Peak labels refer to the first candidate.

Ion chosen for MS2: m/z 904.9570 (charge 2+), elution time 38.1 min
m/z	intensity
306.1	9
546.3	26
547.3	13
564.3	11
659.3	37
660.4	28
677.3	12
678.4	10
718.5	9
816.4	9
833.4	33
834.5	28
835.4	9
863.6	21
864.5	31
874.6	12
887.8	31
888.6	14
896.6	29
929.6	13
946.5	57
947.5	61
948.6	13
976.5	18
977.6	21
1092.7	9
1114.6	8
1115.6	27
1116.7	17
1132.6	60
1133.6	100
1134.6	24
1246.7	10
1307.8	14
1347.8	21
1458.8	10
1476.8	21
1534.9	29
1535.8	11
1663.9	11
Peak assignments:
718.5 y6
833.4 y7
946.5 y8
1132.6 y9
564.3 b4
677.3 b5
863.6 b6
976.5 b7
816.4 y7-NH3
929.6 y8-NH3
1114.6 y9-H2O
1115.6 y9-NH3
1458.8 y12-NH3
546.3 b4-H2O
659.3 b5-H2O
306.1 a2
547.3 b4-H2O isotope
1116.7 y9-NH3 isotope
Sequence: (+57.02)-YLETLWLDNTNLEK, 0.40
Observed mass: 1807.899 Da

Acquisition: Source organism: Homo sapiens. About 200 mg nucleus pulposus tissue extracted with RIPA and 2% SDS buffers, organic-solvent cleanup, 10% SDS-PAGE pre-fractionation, in-gel tryptic digestion, label-free ESI-LC-MS/MS on an LTQ Orbitrap Velos. Sample details: material: nucleus pulposus tissue; extract: total protein (RIPA and 2% SDS), SDS-PAGE pre-fractionated. Proteins were cut into peptides with trypsin. The instrument in this experiment was LTQ Orbitrap Velos; ions were fragmented by CID. Low-resolution MS/MS; allow 0.5 m/z on fragment masses.